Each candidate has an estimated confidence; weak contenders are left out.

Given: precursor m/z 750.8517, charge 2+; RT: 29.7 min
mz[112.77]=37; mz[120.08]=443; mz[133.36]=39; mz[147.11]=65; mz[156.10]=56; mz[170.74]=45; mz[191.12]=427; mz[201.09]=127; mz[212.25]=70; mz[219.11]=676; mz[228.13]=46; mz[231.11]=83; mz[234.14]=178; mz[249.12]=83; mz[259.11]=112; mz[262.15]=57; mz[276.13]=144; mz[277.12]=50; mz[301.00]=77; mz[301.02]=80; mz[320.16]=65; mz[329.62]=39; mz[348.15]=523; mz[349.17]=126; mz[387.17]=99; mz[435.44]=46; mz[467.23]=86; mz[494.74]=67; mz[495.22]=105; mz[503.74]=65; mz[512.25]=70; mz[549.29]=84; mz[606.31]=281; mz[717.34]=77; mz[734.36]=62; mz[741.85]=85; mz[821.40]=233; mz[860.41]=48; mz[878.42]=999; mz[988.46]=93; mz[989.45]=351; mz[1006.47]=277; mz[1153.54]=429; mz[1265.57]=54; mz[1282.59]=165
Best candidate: FAEFQGSQGK[+72.0211]DSK [probable]
Chemical formula: C65H97N17O24
Precursor error: -0.3 ppm
Bond coverage: 11 of 12
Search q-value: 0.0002
Peak annotations: F immonium = 120.08 | y1 = 147.11 | a2 = 191.12 | internal AE = 201.09 | b2 = 219.11 | y2 = 234.14 | internal EF-CO = 249.12 | internal EF-H2O = 259.11 | internal FQ = 276.13 | internal EF = 277.12 | a3 = 320.16 | b3 = 348.15 | y3 = 349.17 | a4 = 467.23 | y9-H2O++ = 494.74 | b4 = 495.22 | y9++ = 503.74 | y4 = 549.29 | y5 = 606.31 | y6-NH3 = 717.34 | y6 = 734.36 | prec-H2O++ = 741.85 | y7 = 821.40 | y8-H2O = 860.41 | y8 = 878.42 | y9-H2O = 988.46 | y9-NH3 = 989.45 | y9 = 1006.47 | y10 = 1153.54 | y11-NH3 = 1265.57 | y11 = 1282.59

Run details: The sample comes from Frankliniella sp. BIOUG14947-G11. Conditions of this sample: material: whole insect; extract: anti-lactyllysine immunoaffinity enrichment. Proteins were cut into peptides with trypsin. Tandem mass spectra were obtained on Q Exactive HF by means of HCD fragmentation.